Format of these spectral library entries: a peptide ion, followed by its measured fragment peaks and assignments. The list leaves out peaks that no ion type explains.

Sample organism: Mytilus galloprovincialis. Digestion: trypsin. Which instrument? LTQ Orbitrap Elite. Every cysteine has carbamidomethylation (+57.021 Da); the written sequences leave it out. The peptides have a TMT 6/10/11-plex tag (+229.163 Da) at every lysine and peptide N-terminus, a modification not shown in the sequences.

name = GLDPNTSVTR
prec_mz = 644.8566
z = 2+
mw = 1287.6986
Product m/z	I	Ion
1288.705	6	precursor
914.471	9	b7
896.464	6	b7-H2O
886.486	4	a7
827.440	4	b6
774.410	100	y7
757.386	5	y7-NH3
756.399	6	y7-H2O
726.395	9	b5
612.354	4	b4
515.302	45	b3
400.275	6	b2
372.281	5	a2
287.191	6	b1
259.140	4	y2-NH3
230.170	28	whole tag
175.119	18	y1
Chance of being right: 99%

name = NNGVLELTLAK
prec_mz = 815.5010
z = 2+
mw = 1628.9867
Product m/z	I	Ion
1286.779	16	y10
1254.718	20	b10
1183.684	18	b9
1172.742	11	y9
1165.670	8	b9-H2O
1070.604	61	b8
1052.587	10	b8-H2O
1016.653	58	y7
969.556	39	b7
903.570	34	y6
856.472	94	b6
839.443	14	b6-NH3
828.478	14	a6
774.528	23	y5
727.428	53	b5
661.443	33	y4
614.345	67	b4
586.349	49	a4
560.397	20	y3
515.277	42	b3
458.256	19	b2
447.313	47	y2
430.261	13	a2
376.274	47	y1
344.212	26	b1
316.218	13	a1
243.134	8	internal-LE
230.170	100	whole tag
Chance of being right: 99%